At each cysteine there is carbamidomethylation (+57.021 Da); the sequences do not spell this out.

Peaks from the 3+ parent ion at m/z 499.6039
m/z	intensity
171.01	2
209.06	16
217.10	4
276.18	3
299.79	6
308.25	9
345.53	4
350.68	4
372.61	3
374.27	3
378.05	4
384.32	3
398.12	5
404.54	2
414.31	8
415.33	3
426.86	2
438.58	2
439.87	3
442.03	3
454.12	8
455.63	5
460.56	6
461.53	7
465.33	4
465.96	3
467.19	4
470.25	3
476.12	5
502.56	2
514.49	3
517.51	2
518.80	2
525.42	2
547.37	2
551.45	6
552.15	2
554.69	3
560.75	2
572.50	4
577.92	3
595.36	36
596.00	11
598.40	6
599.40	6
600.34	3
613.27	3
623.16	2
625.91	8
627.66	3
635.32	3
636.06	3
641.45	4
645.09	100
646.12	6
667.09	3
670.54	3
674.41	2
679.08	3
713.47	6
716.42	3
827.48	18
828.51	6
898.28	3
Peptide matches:
1) AHVSFKPT(+27.99)VAQQR | 0.80
Fragment assignments:
y(7) 827.48
y(10)^2 595.36
y(11)^2 645.09
b(2) 209.06
b(3) 308.25
b(6) 670.54
y(7)^2 or y(3)-17 414.31
y(7)+i 828.51

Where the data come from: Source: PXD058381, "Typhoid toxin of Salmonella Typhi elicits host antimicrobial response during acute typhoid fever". The sample was sourced from Homo sapiens. Plasma immunodepleted of 14 abundant proteins (MARS-14), acetone precipitated, S-Trap trypsin digestion; nanoLC (125 min gradient, C18) on Orbitrap Elite, label-free quantification with MaxQuant. Enzyme: trypsin. Which instrument and fragmentation? LTQ Orbitrap Elite and CID. Fragment m/z values are accurate only to about 0.5.